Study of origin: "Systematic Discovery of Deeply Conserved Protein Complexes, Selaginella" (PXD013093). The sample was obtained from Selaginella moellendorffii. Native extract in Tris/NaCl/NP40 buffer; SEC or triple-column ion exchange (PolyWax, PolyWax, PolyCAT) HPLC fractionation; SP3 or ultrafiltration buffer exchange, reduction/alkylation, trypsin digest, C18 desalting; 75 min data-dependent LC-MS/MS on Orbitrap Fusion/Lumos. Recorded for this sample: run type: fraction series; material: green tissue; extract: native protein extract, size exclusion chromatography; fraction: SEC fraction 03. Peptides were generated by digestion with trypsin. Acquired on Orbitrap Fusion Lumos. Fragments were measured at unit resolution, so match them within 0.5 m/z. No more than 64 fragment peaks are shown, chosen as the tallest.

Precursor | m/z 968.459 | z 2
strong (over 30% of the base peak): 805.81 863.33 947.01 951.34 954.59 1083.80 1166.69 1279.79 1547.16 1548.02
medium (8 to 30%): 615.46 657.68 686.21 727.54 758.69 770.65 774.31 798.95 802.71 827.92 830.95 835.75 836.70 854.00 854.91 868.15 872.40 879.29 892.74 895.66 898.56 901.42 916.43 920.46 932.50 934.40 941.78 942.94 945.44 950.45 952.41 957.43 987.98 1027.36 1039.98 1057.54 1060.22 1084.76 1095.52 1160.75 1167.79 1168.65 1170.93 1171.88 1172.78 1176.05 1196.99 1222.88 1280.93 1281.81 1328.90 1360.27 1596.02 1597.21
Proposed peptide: M[Oxidation]ELPAVIGDYTDFFSSK (prob. 90%)
Modified residues: oxidation on M1 | Molecular formula: C88H130N18O29S | Monoisotopic mass: 1934.8972 Da | Intensity explained: 19% | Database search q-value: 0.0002 | Precursor neutral mass: 1934.903 Da | Residues the ladder does not order: M1-L3, P4-V6, G8-D12, F13-K17
Ions assigned: 615.46: y5, 1166.69: y10, 1279.79: y11, 1547.16: y14, 774.31: y14++, 657.68: b6, 770.65: b7, 1167.79: y10 iso1, 1280.93: y11 iso1, 1548.02: y14 iso1